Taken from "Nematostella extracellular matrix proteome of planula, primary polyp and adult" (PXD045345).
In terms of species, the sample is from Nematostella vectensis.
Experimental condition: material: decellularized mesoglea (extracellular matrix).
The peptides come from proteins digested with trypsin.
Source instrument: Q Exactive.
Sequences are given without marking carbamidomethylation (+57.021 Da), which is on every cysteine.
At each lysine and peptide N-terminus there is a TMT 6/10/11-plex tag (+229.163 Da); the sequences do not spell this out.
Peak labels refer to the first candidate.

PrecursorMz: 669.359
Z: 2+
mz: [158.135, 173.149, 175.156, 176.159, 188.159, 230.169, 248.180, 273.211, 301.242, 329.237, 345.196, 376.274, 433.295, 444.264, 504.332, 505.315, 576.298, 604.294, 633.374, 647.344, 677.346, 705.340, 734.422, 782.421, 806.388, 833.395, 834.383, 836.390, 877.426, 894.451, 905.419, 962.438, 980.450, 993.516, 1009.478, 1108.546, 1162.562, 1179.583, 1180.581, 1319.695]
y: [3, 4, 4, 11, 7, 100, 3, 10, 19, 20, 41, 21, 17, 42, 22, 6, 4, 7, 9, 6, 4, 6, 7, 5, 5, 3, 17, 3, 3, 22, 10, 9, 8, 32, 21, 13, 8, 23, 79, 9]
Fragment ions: 376.27 y_1 +K, 433.30 y_2 +G, 504.33 y_3 +A, 633.37 y_4 +E, 734.42 y_5 +T, 894.45 y_6 +C, 1009.48 y_7 +D, 329.24 b_1 +V, 444.26 b_2 +D, 604.29 b_3 +C, 705.34 b_4 +T, 834.38 b_5 +E, 905.42 b_6 +A, 962.44 b_7 +G, 877.43 y_6-NH3, 301.24 a_1, 576.30 a_3, 677.35 a_4, 806.39 a_5, 230.17 tag ion
Likeliest peptide: VDCTEAGK
Match probability: 0.99
Molecular formula: C50[13C]8H98N12[15N]2O19S | Theoretical neutral mass: 1336.7062 Da | Share of listed intensity explained: 57% | Backbone bonds with an ion: 7 of 7 | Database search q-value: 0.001 | Observed mass: 1336.703 Da | Stretches of unproven order: none